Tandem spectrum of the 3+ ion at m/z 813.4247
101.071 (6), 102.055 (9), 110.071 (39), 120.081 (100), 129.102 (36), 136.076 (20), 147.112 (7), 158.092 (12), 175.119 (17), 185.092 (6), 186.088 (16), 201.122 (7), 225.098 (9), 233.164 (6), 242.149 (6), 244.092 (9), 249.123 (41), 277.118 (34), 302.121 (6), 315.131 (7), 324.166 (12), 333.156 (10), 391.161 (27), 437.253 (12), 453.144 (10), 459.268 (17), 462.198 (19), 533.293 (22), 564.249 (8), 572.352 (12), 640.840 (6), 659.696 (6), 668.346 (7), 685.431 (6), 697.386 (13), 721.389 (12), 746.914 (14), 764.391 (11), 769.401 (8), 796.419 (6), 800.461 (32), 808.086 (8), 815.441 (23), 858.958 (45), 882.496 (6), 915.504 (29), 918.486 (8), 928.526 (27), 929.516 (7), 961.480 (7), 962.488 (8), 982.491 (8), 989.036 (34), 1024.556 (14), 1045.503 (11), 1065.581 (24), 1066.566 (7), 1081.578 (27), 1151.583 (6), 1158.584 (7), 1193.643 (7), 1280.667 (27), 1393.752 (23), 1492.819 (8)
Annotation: immonium Q 101.07; immonium E 102.06; immonium H 110.07; immonium F 120.08; y1-NH3+ 158.09; y1+ 175.12; int(NA) 186.09; int(LS) 201.12; int(SH) 225.10; int(EN) 244.09; a2+ 249.12; b2+ 277.12; int(ENA) 315.13; int(SHV) 324.17; int(NAF) 333.16; b3+ 391.16; int(LSHV) 437.25; y4+ 459.27; b4+ 462.20; y9++ 533.29; y5+ 572.35; y11++ 640.84; y6+ 685.43; y12++ 697.39; y19+++ 721.39; y13++ 746.91; y7+ 800.46; y14++ 815.44; y15++ 858.96; y16++ 915.50; y8+ 928.53; y17++ 989.04; y18++ 1024.56; b9+ 1045.50; y9+ 1065.58; y19++ 1081.58; b10+ 1158.58; y10+ 1193.64; y11+ 1280.67; y12+ 1393.75; y13+ 1492.82
Best hit: FENAFLSHVISQHQS(+27.99)LLGNIR - 0.90
Mods: formylation on S15; Monoisotopic mass: 2437.2502 Da; Mass error: +0.8 ppm; Matched intensity: 80%; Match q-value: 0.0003; Taxon: Mus musculus; Precursor neutral mass: 2437.252 Da; Residues the ladder does not order: F1-E2, G18-I20

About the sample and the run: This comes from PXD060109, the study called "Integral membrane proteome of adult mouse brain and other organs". The sample was prepared from Mus musculus. The sample: genotype: wild type; material: skeletal muscle; extract: integral membrane fraction (carbonate-extracted); time: adult. Peptides were generated by digestion with trypsin.